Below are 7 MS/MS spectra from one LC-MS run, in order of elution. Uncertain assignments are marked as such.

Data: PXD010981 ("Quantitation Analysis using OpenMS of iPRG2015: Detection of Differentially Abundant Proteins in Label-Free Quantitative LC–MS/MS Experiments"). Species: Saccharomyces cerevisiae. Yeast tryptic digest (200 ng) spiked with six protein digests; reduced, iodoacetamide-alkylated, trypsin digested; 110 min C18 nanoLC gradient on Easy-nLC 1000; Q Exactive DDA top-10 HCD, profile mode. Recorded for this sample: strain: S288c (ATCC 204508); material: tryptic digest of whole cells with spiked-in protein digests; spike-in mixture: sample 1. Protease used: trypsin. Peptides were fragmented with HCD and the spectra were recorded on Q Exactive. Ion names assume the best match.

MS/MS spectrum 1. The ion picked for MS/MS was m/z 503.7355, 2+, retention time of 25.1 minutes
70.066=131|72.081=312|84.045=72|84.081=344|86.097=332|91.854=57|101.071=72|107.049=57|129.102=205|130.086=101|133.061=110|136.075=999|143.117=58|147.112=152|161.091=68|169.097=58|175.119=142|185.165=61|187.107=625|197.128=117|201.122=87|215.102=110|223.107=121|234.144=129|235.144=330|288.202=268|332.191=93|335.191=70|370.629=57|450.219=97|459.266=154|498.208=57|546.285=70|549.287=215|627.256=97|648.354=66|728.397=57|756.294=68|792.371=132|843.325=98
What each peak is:
147.112	y1 +K
234.144	y2 +S
792.371	y7
215.102	b2 +DV
129.102	y1-H2O
130.086	y1-NH3
546.285	y5-NH3
756.294	b7-NH3
843.325	b8-NH3
187.107	a2
72.081	V immonium
84.081	K-NH3 immonium
86.097	L/I immonium
Best hit: DVDNDTLSK 55%
Observed mass: 1005.456 Da

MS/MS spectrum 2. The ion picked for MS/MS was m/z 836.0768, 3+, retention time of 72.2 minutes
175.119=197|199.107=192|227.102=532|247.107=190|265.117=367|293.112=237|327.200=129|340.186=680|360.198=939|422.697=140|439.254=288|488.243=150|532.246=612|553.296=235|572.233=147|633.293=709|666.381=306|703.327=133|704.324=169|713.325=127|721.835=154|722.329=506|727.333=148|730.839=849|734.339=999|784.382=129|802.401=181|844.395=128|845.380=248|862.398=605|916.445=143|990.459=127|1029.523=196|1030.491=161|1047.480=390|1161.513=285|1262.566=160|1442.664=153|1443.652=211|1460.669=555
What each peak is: nothing assigned
Best hit: no reliable match
Observed mass: 2505.209 Da

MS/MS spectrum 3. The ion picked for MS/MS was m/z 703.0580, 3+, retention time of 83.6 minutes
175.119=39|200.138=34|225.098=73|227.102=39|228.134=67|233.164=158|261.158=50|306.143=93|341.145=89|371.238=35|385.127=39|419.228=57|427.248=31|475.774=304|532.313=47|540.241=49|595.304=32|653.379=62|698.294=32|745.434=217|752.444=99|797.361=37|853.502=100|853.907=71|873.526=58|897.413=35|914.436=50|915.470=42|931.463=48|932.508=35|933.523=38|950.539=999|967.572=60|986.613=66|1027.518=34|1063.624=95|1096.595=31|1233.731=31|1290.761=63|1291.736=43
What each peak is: nothing assigned
Best hit: unassigned
Observed mass: 2106.152 Da

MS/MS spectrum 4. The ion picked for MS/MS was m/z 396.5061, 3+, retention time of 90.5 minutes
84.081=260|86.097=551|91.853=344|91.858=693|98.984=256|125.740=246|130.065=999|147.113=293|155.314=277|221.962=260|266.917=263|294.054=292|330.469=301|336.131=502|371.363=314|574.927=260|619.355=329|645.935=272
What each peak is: nothing assigned
Best hit: none found
Observed mass: 1186.496 Da

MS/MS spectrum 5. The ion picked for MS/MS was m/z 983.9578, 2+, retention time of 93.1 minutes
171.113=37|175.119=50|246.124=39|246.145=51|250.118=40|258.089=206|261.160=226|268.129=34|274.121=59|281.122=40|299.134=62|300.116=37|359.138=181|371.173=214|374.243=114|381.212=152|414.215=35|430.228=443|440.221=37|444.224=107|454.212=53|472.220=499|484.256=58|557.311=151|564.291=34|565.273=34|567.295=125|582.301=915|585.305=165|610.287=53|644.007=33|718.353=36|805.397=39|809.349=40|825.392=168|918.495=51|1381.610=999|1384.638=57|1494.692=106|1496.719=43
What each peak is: nothing assigned
Best hit: no peptide assigned
Observed mass: 1965.901 Da

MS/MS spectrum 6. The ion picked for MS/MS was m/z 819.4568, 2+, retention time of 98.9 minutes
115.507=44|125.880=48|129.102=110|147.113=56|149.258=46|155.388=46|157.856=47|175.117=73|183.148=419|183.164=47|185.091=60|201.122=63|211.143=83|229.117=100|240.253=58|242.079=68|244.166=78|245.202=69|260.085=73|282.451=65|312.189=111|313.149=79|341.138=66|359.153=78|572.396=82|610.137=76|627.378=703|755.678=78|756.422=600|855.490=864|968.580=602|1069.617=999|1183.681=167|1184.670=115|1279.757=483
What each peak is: nothing assigned
Best hit: no confident match
Observed mass: 1636.899 Da

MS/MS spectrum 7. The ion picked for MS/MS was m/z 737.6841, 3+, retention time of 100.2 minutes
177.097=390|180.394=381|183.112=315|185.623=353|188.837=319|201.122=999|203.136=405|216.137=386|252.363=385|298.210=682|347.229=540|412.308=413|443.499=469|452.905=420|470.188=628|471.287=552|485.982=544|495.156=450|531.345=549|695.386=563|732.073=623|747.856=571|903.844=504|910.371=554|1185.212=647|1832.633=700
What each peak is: nothing assigned
Best hit: no confident match
Observed mass: 2210.030 Da